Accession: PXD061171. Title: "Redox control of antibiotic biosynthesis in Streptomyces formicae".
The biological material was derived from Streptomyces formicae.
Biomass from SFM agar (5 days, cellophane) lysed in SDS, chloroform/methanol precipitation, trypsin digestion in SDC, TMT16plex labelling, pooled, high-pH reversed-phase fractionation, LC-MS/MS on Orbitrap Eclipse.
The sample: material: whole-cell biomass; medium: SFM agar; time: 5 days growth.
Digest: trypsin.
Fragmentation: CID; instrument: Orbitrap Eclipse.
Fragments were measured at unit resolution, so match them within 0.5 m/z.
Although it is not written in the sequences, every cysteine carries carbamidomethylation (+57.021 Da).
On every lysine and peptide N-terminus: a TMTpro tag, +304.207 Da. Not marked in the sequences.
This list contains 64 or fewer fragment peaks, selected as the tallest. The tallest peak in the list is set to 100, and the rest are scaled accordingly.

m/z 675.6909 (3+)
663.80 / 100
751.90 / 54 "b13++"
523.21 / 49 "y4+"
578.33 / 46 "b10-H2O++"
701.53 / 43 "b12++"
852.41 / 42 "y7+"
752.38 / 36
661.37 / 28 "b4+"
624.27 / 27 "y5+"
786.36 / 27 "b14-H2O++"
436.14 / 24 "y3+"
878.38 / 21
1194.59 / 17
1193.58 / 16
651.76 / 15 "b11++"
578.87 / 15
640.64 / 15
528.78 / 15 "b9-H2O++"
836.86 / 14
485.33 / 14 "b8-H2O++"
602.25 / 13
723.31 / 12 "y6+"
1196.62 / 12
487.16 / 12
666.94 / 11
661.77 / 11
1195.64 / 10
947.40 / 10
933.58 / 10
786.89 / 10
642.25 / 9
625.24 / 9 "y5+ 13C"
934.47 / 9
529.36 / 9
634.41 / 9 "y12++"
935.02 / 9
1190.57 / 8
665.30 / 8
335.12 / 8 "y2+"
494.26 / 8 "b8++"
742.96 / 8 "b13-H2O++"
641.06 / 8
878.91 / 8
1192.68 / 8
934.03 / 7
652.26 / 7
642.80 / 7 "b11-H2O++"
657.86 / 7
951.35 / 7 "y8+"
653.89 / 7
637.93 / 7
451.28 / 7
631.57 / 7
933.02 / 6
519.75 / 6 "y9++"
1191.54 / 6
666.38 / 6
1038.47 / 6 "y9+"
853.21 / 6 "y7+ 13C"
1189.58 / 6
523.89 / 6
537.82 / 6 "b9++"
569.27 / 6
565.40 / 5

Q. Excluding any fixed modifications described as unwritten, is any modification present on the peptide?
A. No, there is none to report.

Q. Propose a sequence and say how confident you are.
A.
1) LAATPGTASVEVTSTCR, probability 99%